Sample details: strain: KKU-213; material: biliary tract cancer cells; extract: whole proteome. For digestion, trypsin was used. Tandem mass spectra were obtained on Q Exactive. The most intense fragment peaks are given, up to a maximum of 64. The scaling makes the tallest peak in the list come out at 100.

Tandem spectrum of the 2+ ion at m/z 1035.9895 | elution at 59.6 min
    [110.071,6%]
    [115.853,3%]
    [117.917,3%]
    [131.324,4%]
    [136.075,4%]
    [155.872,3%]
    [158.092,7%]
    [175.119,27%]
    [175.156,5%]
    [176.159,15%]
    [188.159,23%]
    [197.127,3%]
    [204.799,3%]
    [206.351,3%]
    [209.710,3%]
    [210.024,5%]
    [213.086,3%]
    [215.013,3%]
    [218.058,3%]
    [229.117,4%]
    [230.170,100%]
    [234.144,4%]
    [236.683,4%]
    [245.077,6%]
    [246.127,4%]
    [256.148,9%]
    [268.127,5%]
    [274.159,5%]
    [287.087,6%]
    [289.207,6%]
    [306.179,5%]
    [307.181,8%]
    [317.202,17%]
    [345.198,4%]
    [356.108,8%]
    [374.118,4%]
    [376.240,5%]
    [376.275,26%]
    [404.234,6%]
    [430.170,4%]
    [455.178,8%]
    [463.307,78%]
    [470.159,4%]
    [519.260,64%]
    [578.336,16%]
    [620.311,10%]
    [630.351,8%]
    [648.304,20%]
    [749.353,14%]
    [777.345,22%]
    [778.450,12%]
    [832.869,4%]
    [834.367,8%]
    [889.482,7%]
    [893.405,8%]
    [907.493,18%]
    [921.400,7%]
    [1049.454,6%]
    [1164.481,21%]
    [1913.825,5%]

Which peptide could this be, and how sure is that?
[+229.1629]-SSDEEGSQDESLDSK[+229.1629] - 0.99

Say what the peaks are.
y1 at 376.275, y2 at 463.307, y3 at 578.336, y5 at 778.450, y6 at 907.493, b1 at 317.202, b2 at 404.234, b3 at 519.260, b4 at 648.304, b5 at 777.345, b6 at 834.367, b7 at 921.400, b8 at 1049.454, b9 at 1164.481, y6-18 at 889.482, a1 at 289.207, a2 at 376.240, a4 at 620.311, a5 at 749.353, a7 at 893.405, internal LD at 229.117, internal DE at 245.077, internal DEE-18 at 356.108, internal DEE at 374.118, intact tag at 230.170

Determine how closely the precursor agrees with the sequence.
Calculated m/z 1035.9894 implies an error of +0.1 ppm.

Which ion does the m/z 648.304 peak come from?
m/z 648.304 = b4; the first 4 residues (SSDE), charge 1+.

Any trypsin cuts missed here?
No missed sites.